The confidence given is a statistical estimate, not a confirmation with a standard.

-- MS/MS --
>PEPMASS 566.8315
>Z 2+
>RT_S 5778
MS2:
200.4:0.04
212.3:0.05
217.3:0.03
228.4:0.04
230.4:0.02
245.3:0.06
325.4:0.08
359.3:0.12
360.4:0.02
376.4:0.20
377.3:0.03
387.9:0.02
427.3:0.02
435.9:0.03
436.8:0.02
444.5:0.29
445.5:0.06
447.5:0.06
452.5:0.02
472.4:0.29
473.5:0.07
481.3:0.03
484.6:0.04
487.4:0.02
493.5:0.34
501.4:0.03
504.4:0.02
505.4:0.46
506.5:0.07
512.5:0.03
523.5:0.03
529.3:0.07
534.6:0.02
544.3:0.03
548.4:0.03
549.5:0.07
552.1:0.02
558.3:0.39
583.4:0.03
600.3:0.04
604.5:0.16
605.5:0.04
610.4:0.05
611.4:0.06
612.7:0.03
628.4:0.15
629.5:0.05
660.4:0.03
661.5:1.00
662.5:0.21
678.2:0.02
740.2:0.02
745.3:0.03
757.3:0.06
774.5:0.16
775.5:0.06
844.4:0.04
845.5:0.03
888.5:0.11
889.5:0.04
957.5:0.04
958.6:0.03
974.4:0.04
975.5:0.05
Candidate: FPNIGVEK(+229.16)
Est. probability: 99%
Calculated monoisotopic mass: 1131.6491 Da | Mass error: -0.6 ppm | Source protein: Disintegrin and metalloproteinase domain-containing protein 10 (Adam10, O35598) | Taxon: Mus musculus | Observed mass: 1131.648 Da | Order not shown by the fragments: none
Ion assignments:
245.3  b2
359.3  b3 or y1-NH3
376.4  y1
377.3  y1 iso1
472.4  b4
473.5  b4 iso1
487.4  y2-H2O
493.5  y7++
505.4  y2
506.5  y2 iso1
529.3  b5
558.3  prec-H2O++
604.5  y3
605.5  y3 iso1
610.4  b6-H2O
611.4  b6-NH3
628.4  b6
629.5  b6 iso1
661.5  y4
662.5  y4 iso1
774.5  y5
775.5  y5 iso1
888.5  y6
889.5  y6 iso1

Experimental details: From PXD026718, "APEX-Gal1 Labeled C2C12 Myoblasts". Species sampled: Mus musculus. Experimental condition: strain: C2C12; material: myoblast cells; treatment: APEX-galectin-1 proximity labeling; extract: streptavidin enrichment of biotinylated proteins. Proteolysis: trypsin. Acquisition details: instrument Orbitrap Fusion, fragmentation CID. Fragment tolerance: 0.5 m/z.